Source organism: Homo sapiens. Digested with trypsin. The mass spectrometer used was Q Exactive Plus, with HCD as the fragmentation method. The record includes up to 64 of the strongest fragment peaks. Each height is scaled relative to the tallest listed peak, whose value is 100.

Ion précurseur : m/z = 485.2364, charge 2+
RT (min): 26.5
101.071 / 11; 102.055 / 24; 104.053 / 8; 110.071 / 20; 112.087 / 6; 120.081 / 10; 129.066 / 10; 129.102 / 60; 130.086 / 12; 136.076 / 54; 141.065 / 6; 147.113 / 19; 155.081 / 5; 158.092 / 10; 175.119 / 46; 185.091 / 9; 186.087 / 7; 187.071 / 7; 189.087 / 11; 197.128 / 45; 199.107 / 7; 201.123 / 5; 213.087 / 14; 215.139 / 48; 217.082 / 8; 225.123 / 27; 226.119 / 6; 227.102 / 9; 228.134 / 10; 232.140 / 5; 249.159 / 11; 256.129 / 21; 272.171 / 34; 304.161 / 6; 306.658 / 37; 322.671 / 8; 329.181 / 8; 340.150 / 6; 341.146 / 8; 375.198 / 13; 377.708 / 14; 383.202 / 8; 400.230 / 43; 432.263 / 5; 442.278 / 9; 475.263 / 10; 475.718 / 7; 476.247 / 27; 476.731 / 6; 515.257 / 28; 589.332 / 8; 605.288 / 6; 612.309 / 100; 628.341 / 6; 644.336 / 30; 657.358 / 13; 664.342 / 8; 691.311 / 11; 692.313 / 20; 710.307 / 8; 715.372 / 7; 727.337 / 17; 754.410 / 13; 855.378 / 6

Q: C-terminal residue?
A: R, arginine.

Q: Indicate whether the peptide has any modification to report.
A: Negative.

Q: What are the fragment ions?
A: 612.309: y5 | 215.139: a2 | 175.119: y1 | 400.230: y3 | 306.658: y5²⁺ | 272.171: y2 | 515.257: y4 | 225.123: b2-H2O | 102.055: a1 | 727.337: y6 | 213.087: int. DP | 101.071: Imm-Q | 158.092: y1-NH3 | 185.091: int. DP-CO | 341.146: int. PDQ | 383.202: y3-NH3 | 710.307: y6-NH3 | 340.150: b3-H2O | 226.119: int. QP | 112.087: Imm-R-NH3

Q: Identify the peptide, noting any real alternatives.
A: ELDPDQPR (99%)
Further peaks fit a co-eluting peptide: YKPESEELTAER (3+), giving 304.161: y2 | 375.198: y3 | 476.247: y4 | 589.332: y5 | 605.288: b5